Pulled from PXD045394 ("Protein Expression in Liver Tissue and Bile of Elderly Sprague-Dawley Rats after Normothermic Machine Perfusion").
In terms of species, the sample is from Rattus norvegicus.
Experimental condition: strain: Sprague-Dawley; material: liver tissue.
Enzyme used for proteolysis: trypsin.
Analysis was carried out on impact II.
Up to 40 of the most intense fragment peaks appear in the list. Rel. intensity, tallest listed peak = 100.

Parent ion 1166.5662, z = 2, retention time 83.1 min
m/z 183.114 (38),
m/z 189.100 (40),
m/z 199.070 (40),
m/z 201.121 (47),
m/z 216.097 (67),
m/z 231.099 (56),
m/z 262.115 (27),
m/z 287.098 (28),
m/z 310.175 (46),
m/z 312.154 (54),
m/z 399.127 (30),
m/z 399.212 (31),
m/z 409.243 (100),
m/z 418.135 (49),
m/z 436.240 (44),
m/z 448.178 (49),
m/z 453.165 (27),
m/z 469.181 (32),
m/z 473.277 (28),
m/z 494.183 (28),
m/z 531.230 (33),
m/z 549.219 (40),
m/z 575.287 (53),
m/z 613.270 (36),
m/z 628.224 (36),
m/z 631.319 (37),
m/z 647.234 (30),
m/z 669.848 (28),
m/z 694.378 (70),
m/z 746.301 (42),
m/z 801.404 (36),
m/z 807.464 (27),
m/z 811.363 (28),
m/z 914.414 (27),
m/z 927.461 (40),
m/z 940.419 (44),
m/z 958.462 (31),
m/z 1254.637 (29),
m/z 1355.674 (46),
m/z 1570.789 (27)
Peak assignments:
310.175	y2
409.243	y3
694.378	y6
807.464	y7
1254.637	y11
1355.674	y12
201.121	b2
183.114	b2-H2O
312.154	b3-H2O
746.301	b7-NH3
287.098	internal-NGD
Possible sequences:
1) VTEFNGDTITNTMTLGDIVYK | 0.90
Mods: none
Elemental formula: C102H162N24O36S
Mass error: -5.4 ppm
Intensity explained: 33%
Bonds covered: 7 of 20
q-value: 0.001
Measured neutral mass: 2331.118 Da
Peptide ends: one end was not made by the enzyme
Order not shown by the fragments: V1-T2, E3-I9, N11-T14, G16-I18, Y20-K21